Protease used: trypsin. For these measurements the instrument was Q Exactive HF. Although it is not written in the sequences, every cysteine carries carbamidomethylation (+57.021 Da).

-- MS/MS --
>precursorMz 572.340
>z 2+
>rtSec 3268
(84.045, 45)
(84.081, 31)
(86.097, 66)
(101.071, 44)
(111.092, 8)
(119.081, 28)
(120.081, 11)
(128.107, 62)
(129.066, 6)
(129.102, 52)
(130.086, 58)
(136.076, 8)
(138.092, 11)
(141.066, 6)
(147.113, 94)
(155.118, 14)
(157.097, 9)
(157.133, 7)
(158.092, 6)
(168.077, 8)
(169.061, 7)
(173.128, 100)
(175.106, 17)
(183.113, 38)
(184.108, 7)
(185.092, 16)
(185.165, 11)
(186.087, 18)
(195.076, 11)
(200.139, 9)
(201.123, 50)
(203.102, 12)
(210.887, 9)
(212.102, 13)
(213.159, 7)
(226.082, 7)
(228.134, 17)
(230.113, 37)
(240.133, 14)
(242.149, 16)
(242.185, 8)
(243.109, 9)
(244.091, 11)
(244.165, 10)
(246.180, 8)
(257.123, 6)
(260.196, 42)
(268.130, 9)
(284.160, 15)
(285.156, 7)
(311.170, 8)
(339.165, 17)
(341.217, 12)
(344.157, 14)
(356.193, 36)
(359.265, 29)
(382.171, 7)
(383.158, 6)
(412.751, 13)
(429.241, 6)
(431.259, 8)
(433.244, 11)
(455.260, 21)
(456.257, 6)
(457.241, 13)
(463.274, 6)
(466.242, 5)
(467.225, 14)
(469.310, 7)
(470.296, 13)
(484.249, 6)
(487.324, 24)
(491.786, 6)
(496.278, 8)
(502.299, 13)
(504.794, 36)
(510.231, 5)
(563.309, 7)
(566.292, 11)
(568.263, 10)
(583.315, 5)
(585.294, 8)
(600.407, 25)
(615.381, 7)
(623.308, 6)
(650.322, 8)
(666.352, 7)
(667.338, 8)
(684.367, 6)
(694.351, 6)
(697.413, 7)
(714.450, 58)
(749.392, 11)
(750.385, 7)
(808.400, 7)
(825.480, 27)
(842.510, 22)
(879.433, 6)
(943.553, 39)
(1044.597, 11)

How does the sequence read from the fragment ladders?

The precursor m/z of 572.340 at charge 2+ translates to a neutral mass of 1142.665 Da.

y series (read from the C-terminus; start 19.018, water plus a proton):
y1 147.113: +128.095 = K
y2 260.196: +113.083 = L/I
y3 359.265: +99.069 = V
y4 487.324: +128.059 = Q
y5 600.407: +113.083 = L/I
y6 714.450: +114.043 = N
y7 842.510: +128.060 = Q
y8 943.553: +101.043 = T
y9 1044.597: +101.044 = T
Last y -> MH+ (whole peptide): 99.08 = V

The spectrum is assigned to VTTQNLQVLK, calculated mass 1142.666 Da. The masses do not tell L from I, so that choice is not read from the ladders.

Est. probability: 0.99
Assignments: a2 = 173.128; y1 = 147.113; L/I immonium = 86.097; y6 = 714.450; y1-NH3 = 130.086; y1-H2O = 129.102; b2 = 201.123; Q-NH3 immonium = 84.045; Q immonium = 101.071; y2 = 260.196; y8 = 943.553; b2-H2O = 183.113; int. TQ = 230.113; int. QNL = 356.193; K-NH3 immonium = 84.081; y3 = 359.265; y7-NH3 = 825.480; y5 = 600.407; y4 = 487.324; y7 = 842.510; int. NLQV = 455.260; int. TT-CO = 175.106; int. NL = 228.134; int. TT-H2O = 185.092; int. LQ = 242.149; b3-H2O = 284.160; int. TQN = 344.157; int. TQNL = 457.241; int. TQ-H2O = 212.102; y4-NH3 = 470.296; int. TT = 203.102; int. LQV = 341.217; y9 = 1044.597; int. VL-CO = 185.165; int. NL-CO = 200.139; int. QN = 243.109; y2-H2O = 242.185; y4-H2O = 469.310; int. VL = 213.159; int. QNLQ = 484.249; y8-H2O++ = 463.274